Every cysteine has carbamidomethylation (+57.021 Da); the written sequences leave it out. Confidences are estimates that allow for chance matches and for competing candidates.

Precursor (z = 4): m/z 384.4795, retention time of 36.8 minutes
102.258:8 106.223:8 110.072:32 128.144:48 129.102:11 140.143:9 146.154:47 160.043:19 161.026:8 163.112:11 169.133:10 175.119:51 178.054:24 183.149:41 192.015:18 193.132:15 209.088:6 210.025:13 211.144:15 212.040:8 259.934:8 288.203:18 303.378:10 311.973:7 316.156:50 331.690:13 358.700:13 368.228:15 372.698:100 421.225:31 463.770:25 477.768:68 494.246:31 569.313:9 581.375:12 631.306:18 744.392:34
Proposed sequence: RAEHHLPLPVPLR, probability 99%
Mods: none | Molecular formula: C70H115N23O16 | Error: -0.2 ppm | Matched intensity: 61% | Bonds covered: 8 of 12 | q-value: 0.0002 | Precursor neutral mass: 1533.889 Da
Peak identities:
| m/z | ion |
|---|---|
| 175.119 | y_1 |
| 288.203 | y_2 |
| 193.132 | y_3(2+) |
| 581.375 | y_5 |
| 494.246 | b_4 |
| 631.306 | b_5 |
| 316.156 | b_5(2+) |
| 744.392 | b_6 |
| 372.698 | b_6(2+) |
| 421.225 | b_7(2+) |
| 477.768 | b_8(2+) |
| 368.228 | y_3-17 |
| 183.149 | int. LP-28 |
| 211.144 | int. LP |
| 110.072 | H immonium |

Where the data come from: Digested with trypsin. These are HCD spectra acquired on Q Exactive.